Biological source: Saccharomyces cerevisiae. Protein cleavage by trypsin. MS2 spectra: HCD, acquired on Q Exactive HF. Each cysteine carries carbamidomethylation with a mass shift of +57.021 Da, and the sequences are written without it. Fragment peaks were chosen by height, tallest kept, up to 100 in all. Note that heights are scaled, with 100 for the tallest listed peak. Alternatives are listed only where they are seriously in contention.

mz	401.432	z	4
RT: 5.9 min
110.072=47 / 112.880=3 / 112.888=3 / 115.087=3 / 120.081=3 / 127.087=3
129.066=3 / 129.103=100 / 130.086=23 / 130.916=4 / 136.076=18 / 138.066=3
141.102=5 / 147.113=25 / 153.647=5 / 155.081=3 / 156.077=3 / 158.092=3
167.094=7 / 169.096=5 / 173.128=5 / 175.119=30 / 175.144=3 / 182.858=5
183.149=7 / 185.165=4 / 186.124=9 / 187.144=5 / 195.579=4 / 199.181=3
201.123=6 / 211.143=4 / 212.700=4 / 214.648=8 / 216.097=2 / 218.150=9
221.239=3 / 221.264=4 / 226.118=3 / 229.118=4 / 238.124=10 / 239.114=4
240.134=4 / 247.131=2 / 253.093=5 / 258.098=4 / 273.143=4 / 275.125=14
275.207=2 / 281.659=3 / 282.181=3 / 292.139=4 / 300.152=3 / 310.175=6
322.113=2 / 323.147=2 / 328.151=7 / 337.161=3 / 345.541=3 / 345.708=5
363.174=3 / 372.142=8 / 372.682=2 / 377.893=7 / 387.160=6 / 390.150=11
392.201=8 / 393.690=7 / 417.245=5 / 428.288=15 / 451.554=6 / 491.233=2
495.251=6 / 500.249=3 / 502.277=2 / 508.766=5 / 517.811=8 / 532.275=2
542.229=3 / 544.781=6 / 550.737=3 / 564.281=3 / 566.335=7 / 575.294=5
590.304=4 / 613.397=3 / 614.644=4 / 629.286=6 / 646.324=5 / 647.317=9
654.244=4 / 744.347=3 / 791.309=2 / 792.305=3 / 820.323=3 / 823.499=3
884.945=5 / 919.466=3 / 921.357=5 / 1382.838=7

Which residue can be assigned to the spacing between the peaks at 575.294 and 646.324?
The residue matching the gap of 71.030 is alanine (A), residue mass 71.037.

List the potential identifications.
HHDIDSDHAQHYK - almost certain

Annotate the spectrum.
mz,ion
147.113,y1
310.175,y2
575.294,y4
646.324,y5
392.201,y6++
550.737,y9++
275.125,b2
138.066,b2++
390.150,b3
195.579,b3++
820.323,b7
129.103,y1-H2O
130.086,y1-NH3
542.229,y9-NH3++
372.142,b3-H2O
247.131,a2
337.161,int. HAQ
110.072,immonium H
136.076,immonium Y

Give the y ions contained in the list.
y1, y2, y4, y5, y6 and y9.

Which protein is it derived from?
Protein transport protein SEC23 (SEC23, P15303), residues 311 to 323.

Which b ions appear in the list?
b2, b3 and b7.